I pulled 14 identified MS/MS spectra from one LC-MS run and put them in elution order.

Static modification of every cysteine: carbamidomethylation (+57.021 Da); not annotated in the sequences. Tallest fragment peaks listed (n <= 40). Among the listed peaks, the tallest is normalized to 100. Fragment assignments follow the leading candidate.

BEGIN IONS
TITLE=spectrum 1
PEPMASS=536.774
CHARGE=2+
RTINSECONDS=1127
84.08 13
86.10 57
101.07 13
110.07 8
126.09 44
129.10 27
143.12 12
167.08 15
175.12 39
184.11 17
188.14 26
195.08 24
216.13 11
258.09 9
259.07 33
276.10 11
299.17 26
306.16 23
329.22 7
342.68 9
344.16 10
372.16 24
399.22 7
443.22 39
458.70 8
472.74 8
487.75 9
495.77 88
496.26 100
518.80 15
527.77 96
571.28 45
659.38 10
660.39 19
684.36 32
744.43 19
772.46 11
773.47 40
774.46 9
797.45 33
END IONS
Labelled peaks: {"175.12": "y1+", "306.16": "y2+", "443.22": "y3+", "571.28": "y4+", "684.36": "y5+", "342.68": "y5++", "797.45": "y6+", "399.22": "y6++", "472.74": "y7++", "276.10": "b2+", "258.09": "b2-H2O+", "259.07": "b2-NH3+", "372.16": "b3-NH3+", "101.07": "a1+", "527.77": "prec-H2O++", "86.10": "L/I immonium", "110.07": "H immonium"}
Candidate: QM[Oxidation]LLQHMR
Confidence: probable
Other contenders: none found
Intensity explained: 47%

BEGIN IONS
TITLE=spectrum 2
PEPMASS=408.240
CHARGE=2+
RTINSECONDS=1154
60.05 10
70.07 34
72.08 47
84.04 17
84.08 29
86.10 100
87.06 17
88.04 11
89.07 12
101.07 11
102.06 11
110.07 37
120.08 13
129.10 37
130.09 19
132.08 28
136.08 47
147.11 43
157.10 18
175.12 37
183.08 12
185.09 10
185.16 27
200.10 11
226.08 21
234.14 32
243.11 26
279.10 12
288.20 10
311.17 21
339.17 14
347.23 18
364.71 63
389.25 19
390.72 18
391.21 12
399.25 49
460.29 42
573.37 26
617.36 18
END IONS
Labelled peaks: {"175.12": "y1+", "288.20": "y2+", "389.25": "y3+", "460.29": "y4+", "573.37": "y5+", "243.11": "b2+", "226.08": "b2-NH3+", "339.17": "b3-NH3+", "87.06": "a1+", "84.04": "Q-NH3 immonium", "86.10": "L/I immonium", "101.07": "Q immonium"}
Candidate: NQLATLR
Confidence: secure
Other contenders: none found
Intensity explained: 33%

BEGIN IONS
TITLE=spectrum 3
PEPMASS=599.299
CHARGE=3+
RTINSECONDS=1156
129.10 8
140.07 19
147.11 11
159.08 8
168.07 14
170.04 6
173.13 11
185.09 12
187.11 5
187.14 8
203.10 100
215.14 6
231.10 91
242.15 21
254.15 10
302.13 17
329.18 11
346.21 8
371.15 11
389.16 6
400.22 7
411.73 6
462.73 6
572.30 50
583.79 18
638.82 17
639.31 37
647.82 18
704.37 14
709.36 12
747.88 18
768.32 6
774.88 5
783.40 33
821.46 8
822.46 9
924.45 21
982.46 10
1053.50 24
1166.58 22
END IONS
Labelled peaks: {"147.11": "y1+", "346.21": "y3+", "572.30": "y5+", "709.36": "y6+", "924.45": "y8+", "462.73": "y8++", "1053.50": "y9+", "1166.58": "y10+", "583.79": "y10++", "647.82": "y11++", "704.37": "y12++", "747.88": "y13++", "783.40": "y14++", "231.10": "b2+", "302.13": "b3+", "389.16": "b4+", "129.10": "y1-H2O+", "329.18": "y3-NH3+", "638.82": "y11-H2O++", "639.31": "y11-NH3++", "774.88": "y14-NH3++", "371.15": "b4-H2O+", "203.10": "a2+", "159.08": "int AS", "242.15": "int IQ", "400.22": "int ASIQ"}
Candidate: TEASIQLESQHPEAQK
Confidence: secure
Other contenders: none found
Intensity explained: 82%

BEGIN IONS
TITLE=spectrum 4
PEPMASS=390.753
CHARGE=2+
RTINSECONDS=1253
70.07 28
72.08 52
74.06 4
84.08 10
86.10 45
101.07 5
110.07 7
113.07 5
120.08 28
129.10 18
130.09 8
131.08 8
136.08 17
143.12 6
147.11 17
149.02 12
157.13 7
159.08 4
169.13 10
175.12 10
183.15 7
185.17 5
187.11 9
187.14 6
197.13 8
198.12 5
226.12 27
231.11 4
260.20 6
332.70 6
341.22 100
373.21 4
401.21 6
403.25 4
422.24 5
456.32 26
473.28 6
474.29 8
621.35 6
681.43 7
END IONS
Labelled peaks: {"147.11": "y1+", "260.20": "y2+", "456.32": "y4+", "681.43": "y6+", "341.22": "y6++", "197.13": "b2+", "422.24": "b4+", "129.10": "y1-H2O+", "130.09": "y1-NH3+", "332.70": "y6-NH3++", "169.13": "a2+", "198.12": "int PQ-CO", "226.12": "int PQ", "70.07": "P immonium", "72.08": "V immonium", "84.08": "K-NH3 immonium", "86.10": "L/I immonium", "101.07": "Q immonium"}
Candidate: VPQPVLK
Confidence: secure
Other contenders: none found
Intensity explained: 69%

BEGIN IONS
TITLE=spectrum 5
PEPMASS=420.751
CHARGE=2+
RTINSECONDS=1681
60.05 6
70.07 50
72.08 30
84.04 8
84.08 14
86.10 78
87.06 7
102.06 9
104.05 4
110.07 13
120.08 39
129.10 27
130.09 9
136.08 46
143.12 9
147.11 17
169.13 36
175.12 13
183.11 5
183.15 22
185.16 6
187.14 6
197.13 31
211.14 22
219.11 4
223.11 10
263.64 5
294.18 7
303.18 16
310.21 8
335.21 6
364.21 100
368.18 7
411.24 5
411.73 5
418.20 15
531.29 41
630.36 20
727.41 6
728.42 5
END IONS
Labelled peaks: {"175.12": "y1+", "303.18": "y3+", "418.20": "y4+", "531.29": "y5+", "630.36": "y6+", "727.41": "y7+", "364.21": "y7++", "211.14": "b2+", "310.21": "b3+", "183.15": "a2+", "169.13": "int PV-CO", "197.13": "int PV", "70.07": "P immonium", "72.08": "V immonium", "86.10": "L/I immonium"}
Candidate: LPVIDGAR
Confidence: secure
Other contenders: none found
Intensity explained: 63%

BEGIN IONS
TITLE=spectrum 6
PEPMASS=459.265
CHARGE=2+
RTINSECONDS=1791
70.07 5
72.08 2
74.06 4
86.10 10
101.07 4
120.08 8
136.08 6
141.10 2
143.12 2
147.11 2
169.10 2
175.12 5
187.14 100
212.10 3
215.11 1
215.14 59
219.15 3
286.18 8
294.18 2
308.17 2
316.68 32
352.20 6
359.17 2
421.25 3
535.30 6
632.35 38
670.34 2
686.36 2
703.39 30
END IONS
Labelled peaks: {"175.12": "y1+", "421.25": "y3+", "535.30": "y4+", "632.35": "y5+", "316.68": "y5++", "703.39": "y6+", "352.20": "y6++", "215.14": "b2+", "286.18": "b3+", "308.17": "y5-NH3++", "686.36": "y6-NH3+", "74.06": "a1+", "187.14": "a2+", "141.10": "int AP-CO", "169.10": "int AP", "212.10": "int PN", "359.17": "int PNF", "70.07": "P immonium", "72.08": "V immonium", "86.10": "L/I immonium", "120.08": "F immonium"}
Candidate: TLAPNFVR
Confidence: secure
Other contenders: none found
Intensity explained: 94%

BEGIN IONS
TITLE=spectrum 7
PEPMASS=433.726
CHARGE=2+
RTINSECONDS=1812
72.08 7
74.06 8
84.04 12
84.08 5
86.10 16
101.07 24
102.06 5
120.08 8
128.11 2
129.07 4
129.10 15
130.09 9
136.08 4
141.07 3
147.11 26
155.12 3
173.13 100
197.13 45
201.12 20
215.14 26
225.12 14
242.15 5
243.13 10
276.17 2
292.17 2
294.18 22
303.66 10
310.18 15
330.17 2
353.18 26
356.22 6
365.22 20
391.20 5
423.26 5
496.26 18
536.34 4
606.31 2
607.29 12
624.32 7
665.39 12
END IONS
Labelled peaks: {"147.11": "y1+", "294.18": "y2+", "365.22": "y3+", "496.26": "y4+", "624.32": "y5+", "243.13": "b2+", "129.10": "y1-H2O+", "130.09": "y1-NH3+", "276.17": "y2-H2O+", "607.29": "y5-NH3+", "225.12": "b2-H2O+", "353.18": "b3-H2O+", "102.06": "a1+", "215.14": "a2+", "242.15": "int LQ", "84.04": "E-H2O immonium", "84.08": "K-NH3 immonium", "86.10": "L/I immonium", "101.07": "Q immonium", "120.08": "F immonium"}
Candidate: ELQMAFK
Confidence: secure
Other contenders: none found
Intensity explained: 52%
Probably mixed in: TVELLYK (2+), giving b2+ 201.12, y2+ 310.18, b3+ 330.17, y3+ 423.26, y4+ 536.34, y5+ 665.39

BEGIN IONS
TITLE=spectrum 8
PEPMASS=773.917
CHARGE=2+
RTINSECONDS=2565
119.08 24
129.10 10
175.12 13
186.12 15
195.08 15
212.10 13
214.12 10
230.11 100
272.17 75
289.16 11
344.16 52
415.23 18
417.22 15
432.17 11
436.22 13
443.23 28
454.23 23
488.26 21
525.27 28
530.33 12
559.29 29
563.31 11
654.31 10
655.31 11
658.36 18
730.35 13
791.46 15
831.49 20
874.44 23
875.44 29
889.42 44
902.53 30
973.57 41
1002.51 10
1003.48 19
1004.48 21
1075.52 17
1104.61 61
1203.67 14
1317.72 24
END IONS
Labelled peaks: {"530.33": "y5+", "831.49": "y8+", "902.53": "y9+", "973.57": "y10+", "1104.61": "y11+", "1203.67": "y12+", "1317.72": "y13+", "230.11": "b2+", "344.16": "b3+", "443.23": "b4+", "129.10": "y1-H2O+", "212.10": "b2-H2O+", "415.23": "a4+", "186.12": "int NV-CO", "214.12": "int NV"}
Candidate: TQNVMAASTIANVVK
Confidence: secure
Other contenders: none found
Intensity explained: 46%

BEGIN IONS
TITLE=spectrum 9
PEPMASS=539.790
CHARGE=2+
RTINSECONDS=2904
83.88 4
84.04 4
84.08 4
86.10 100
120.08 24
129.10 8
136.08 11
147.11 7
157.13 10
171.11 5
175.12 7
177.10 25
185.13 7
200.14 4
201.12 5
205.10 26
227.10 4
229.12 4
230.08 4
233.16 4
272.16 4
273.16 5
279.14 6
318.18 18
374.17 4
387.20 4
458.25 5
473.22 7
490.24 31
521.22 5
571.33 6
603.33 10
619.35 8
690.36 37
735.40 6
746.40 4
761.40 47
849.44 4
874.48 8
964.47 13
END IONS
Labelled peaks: {"175.12": "y1+", "490.24": "y4+", "603.33": "y5+", "690.36": "y6+", "761.40": "y7+", "874.48": "y8+", "205.10": "b2+", "318.18": "b3+", "473.22": "y4-NH3+", "177.10": "a2+", "157.13": "int IA-CO", "185.13": "int IA", "201.12": "int SL", "272.16": "int IAS", "86.10": "L/I immonium", "120.08": "F immonium"}
Candidate: GFIASLPSMR
Confidence: secure
Other contenders: none found
Intensity explained: 74%

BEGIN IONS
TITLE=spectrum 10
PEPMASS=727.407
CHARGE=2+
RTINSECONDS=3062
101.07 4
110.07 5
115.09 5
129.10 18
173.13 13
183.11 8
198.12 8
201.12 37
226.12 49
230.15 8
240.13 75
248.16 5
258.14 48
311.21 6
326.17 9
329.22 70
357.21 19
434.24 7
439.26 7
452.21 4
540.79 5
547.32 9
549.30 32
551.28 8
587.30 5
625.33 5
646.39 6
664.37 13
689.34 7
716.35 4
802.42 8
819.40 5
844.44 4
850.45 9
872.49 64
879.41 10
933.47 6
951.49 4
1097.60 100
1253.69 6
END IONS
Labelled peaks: {"248.16": "y2+", "434.24": "y3+", "547.32": "y4+", "646.39": "y5+", "872.49": "y7+", "1097.60": "y9+", "549.30": "y9++", "1253.69": "y11+", "201.12": "b2+", "258.14": "b3+", "357.21": "b4+", "129.10": "y1-H2O+", "540.79": "y9-NH3++", "183.11": "b2-H2O+", "240.13": "b3-H2O+", "173.13": "a2+", "230.15": "a3+", "329.22": "a4+", "198.12": "int PQ-CO", "226.12": "int PQ", "326.17": "int PEV", "439.26": "int PEVL", "452.21": "int PQPE", "551.28": "int PQPEV", "625.33": "int PEVLW", "664.37": "int PQPEVL", "101.07": "Q immonium"}
Candidate: VTGVPQPEVLWTK
Confidence: secure
Other contenders: none found
Intensity explained: 89%

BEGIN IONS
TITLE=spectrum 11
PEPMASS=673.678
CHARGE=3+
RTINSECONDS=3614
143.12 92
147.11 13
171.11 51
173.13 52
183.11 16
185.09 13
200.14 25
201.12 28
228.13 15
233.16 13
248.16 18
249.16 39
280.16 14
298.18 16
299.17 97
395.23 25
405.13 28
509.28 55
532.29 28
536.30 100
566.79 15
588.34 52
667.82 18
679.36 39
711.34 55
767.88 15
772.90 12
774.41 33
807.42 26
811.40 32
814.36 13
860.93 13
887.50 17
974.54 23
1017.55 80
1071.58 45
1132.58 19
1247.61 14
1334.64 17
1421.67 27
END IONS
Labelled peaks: {"147.11": "y1+", "248.16": "y2+", "395.23": "y3+", "532.29": "y4+", "679.36": "y5+", "807.42": "y6+", "1017.55": "y8+", "509.28": "y8++", "1132.58": "y9+", "566.79": "y9++", "1247.61": "y10+", "1334.64": "y11+", "667.82": "y11++", "1421.67": "y12+", "711.34": "y12++", "767.88": "y13++", "811.40": "y14++", "860.93": "y15++", "171.11": "b2+", "299.17": "b3+", "143.12": "a2+", "173.13": "int SL-CO", "183.11": "int SL-H2O", "200.14": "int QV-CO", "201.12": "int SL", "228.13": "int QV", "405.13": "int SSDD"}
Candidate: GLQVSLSSDDPLQFHFTK
Confidence: secure
Other contenders: none found
Intensity explained: 70%
Probably mixed in: LYPSLWPSIGSK (2+), giving y6+ 588.34, y7+ 774.41, y8+ 887.50, y9+ 974.54, y10+ 1071.58

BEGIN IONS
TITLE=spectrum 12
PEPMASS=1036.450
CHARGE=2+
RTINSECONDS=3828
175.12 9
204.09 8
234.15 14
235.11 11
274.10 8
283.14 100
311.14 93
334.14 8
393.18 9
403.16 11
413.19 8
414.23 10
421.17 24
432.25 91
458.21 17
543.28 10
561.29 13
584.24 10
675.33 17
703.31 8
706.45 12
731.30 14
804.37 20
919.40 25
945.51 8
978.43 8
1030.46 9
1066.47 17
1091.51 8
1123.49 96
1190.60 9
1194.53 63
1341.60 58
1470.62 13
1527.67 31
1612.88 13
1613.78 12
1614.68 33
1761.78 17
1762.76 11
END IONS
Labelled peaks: {"234.15": "y2+", "432.25": "y4+", "561.29": "y5+", "675.33": "y6+", "804.37": "y7+", "919.40": "y8+", "1066.47": "y9+", "1123.49": "y10+", "1194.53": "y11+", "1341.60": "y12+", "1470.62": "y13+", "1527.67": "y14+", "1614.68": "y15+", "1761.78": "y16+", "311.14": "b2+", "458.21": "b3+", "731.30": "b6+", "414.23": "y4-H2O+", "543.28": "y5-H2O+", "584.24": "b5-H2O+", "283.14": "a2+", "703.31": "a6+", "235.11": "int FS", "274.10": "int SGE", "334.14": "int GEF", "421.17": "int FSGE"}
Candidate: FYFSGEFAGFDENEPTSK
Confidence: secure
Other contenders: none found
Intensity explained: 86%

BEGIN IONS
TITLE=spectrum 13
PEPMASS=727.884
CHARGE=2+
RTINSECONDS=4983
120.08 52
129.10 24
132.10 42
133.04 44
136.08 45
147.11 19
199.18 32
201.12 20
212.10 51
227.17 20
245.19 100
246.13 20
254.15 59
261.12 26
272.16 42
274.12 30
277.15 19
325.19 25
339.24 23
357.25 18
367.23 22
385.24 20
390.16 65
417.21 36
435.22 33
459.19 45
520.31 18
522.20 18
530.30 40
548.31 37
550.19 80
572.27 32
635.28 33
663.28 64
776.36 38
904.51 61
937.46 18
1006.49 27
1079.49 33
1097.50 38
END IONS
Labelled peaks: {"132.10": "y1+", "245.19": "y2+", "272.16": "b3+", "385.24": "b4+", "548.31": "b5+", "937.46": "b8+", "1097.50": "b9+", "227.17": "y2-H2O+", "254.15": "b3-H2O+", "367.23": "b4-H2O+", "530.30": "b5-H2O+", "1079.49": "b9-H2O+", "357.25": "a4+", "520.31": "a5+", "435.22": "int GTIY", "550.19": "int PYEC", "663.28": "int PYECI", "776.36": "int PYECII", "133.04": "C(cam) immonium", "136.08": "Y immonium"}
Candidate: IGTIYPYECIII
Confidence: secure
Other contenders: none found
Intensity explained: 55%

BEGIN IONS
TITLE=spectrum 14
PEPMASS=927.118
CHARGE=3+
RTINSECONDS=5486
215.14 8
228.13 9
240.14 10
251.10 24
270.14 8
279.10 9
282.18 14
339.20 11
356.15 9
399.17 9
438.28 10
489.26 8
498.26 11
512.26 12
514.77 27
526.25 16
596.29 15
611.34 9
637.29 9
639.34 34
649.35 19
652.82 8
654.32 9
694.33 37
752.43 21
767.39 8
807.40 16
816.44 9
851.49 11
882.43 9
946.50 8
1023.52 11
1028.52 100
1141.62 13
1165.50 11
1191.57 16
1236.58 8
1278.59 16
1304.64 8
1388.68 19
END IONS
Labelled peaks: {"489.26": "y4+", "816.44": "y7+", "1028.52": "y9+", "514.77": "y9++", "1141.62": "y10+", "1388.68": "y12+", "279.10": "b2+", "807.40": "b7+", "1165.50": "b10+", "1278.59": "b11+", "251.10": "a2+", "215.14": "int TL", "228.13": "int LN"}
Candidate: DYSTLNLDENLLSCLPDDVLDNIK
Confidence: probable
Other contenders: none found
Intensity explained: 44%

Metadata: The sample under study is from Psylliodes chrysocephalus. Conditions of this sample: material: whole body, adult females (pool of 4). The protein sample was treated with trypsin for digestion. Note that the data were acquired on Q Exactive with HCD fragmentation.